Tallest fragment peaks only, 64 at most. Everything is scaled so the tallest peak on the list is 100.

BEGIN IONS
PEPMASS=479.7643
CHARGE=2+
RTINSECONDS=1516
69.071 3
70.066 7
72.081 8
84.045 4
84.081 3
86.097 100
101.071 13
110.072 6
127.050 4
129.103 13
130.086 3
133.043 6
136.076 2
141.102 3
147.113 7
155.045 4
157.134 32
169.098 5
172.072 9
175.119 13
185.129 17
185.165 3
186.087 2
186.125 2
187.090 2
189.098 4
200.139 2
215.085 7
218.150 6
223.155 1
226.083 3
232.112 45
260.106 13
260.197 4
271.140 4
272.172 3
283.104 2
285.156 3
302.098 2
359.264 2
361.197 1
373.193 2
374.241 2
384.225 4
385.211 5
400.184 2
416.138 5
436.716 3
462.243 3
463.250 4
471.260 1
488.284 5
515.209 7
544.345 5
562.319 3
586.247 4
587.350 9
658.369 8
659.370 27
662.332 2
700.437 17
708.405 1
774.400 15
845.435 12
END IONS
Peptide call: IADDANVIK
ID confidence: confident
Elemental formula: C41H71N11O15
Explained intensity: 50%
Bonds covered: 7 of 8
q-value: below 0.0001
Protein: Pseudouridine-5'-phosphate glycosidase (psuG, Q0RBB8)
Taxon: Frankia alni
Interpreted peaks:
72.081: imm. V
84.081: imm. K-NH3
86.097: imm. L/I
129.103: y1-H2O
130.086: y1-NH3
147.113: y1
157.134: a2
185.129: b2
186.087: internal-AN
260.197: y2
285.156: internal-ANV
302.098: internal-ADD
359.264: y3
400.184: internal-DANV
416.138: internal-DDAN
544.345: y5
659.370: y6
774.400: y7
845.435: y8
Probable second peptide in the scan: C(cam)VIVNGVAK (2+), giving y2 218.150, b2 260.106, b3 373.193, y4 374.241, y5 488.284, y6 587.350, y7 700.437

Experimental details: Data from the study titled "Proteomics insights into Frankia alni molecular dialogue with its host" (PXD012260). Origin (species): Frankia alni ACN14a. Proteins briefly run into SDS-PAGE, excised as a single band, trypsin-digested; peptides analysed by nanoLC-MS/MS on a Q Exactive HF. Sample conditions: strain: ACN14a. Protease: trypsin.